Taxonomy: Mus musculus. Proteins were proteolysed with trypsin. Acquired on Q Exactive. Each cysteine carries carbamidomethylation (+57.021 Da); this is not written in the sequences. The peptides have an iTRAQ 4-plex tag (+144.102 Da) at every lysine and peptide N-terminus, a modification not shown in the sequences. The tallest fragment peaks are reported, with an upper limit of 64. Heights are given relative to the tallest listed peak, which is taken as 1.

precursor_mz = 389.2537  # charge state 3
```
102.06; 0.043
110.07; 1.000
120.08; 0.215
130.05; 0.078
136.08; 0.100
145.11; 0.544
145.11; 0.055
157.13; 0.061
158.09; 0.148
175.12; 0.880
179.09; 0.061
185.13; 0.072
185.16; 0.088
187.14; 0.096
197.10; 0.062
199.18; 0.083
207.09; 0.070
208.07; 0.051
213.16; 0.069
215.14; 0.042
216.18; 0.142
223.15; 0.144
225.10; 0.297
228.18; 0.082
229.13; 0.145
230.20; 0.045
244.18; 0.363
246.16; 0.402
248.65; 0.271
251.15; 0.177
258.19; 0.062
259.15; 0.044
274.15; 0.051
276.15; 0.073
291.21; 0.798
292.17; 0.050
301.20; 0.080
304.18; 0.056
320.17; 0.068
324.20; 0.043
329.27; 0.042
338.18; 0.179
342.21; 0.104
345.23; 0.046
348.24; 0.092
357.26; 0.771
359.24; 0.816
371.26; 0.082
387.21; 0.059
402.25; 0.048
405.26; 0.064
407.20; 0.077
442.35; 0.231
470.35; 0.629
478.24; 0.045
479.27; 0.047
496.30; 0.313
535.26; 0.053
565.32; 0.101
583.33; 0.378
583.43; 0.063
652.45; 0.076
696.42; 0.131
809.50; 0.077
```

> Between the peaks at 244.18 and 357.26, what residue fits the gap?
gap=113.08; residue=leucine or isoleucine (L/I); residue mass=113.08

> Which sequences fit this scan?
VLLLSHLAR (0.99)

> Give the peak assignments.
110.07 [Imm-H], 175.12 [y1], 359.24 [y3], 357.26 [b2], 470.35 [b3], 145.11 [intact tag], 246.16 [y2], 583.33 [y5], 244.18 [b1], 496.30 [y4], 225.10 [internal SH], 248.65 [y4^2+], 442.35 [a3], 338.18 [internal LSH], 251.15 [internal HL], 158.09 [y1-NH3], 229.13 [y2-NH3], 223.15 [internal HL-CO], 216.18 [a1], 696.42 [y6], 342.21 [y3-NH3], 565.32 [y5-H2O], 809.50 [y7], 652.45 [b5-H2O], 185.13 [internal LA], 207.09 [internal SH-H2O], 320.17 [internal LSH-H2O], 583.43 [b4], 197.10 [internal SH-CO], 157.13 [internal LA-CO], 292.17 [y5^2+], 479.27 [y4-NH3], 329.27 [a2]

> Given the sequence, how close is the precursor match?
The error is -6.2 ppm relative to the theoretical m/z of 389.2561.

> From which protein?
Translocation protein SEC63 homolog (Sec63, Q8VHE0), residues 303 to 311.